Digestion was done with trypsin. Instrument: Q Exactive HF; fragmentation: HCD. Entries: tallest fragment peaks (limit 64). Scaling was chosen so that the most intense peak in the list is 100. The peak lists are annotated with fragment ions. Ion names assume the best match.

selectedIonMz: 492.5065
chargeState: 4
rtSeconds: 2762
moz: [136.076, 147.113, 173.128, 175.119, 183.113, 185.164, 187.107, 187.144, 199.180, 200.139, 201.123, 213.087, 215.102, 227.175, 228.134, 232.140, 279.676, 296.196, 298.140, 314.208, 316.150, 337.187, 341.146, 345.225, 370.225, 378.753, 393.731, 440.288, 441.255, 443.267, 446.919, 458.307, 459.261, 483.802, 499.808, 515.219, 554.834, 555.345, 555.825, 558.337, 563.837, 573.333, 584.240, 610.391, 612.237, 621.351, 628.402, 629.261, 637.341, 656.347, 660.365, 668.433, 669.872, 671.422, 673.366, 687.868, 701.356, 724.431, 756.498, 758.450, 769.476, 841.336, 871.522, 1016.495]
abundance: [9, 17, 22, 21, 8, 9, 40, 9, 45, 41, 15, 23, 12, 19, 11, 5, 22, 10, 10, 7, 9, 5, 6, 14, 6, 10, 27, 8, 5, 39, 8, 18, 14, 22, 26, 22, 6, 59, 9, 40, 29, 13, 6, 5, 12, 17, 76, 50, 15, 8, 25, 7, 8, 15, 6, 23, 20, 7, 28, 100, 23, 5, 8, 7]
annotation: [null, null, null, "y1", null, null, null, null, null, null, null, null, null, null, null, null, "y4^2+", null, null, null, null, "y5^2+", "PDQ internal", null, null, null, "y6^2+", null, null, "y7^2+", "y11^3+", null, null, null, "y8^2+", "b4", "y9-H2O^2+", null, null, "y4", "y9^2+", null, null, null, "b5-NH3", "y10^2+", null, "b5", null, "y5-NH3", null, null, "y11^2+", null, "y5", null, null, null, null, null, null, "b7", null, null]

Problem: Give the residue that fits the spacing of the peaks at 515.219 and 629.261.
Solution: The distance between the peaks is 114.042, which fits the residue mass of asparagine (N), 114.043.

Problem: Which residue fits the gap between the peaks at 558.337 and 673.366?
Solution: The distance between the peaks is 115.029, which fits the residue mass of aspartate (D), 115.027.

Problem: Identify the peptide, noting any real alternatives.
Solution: DRQDNPDQLVIDNIRR
Conf.: 99%

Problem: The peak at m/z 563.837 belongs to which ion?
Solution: The peak at m/z 563.837 is y9^2+: the last 9 residues (QLVIDNIRR), charge 2+.

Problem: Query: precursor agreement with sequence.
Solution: Calculation gives m/z 492.5068, hence an error of -0.6 ppm.

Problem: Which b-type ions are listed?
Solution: b4, b5 and b7.

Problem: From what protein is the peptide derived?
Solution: Type IX secretion system membrane protein PorP/SprF (V1I91_01345, A0ABU7IP23, Maribacter cobaltidurans), residues 193 to 208.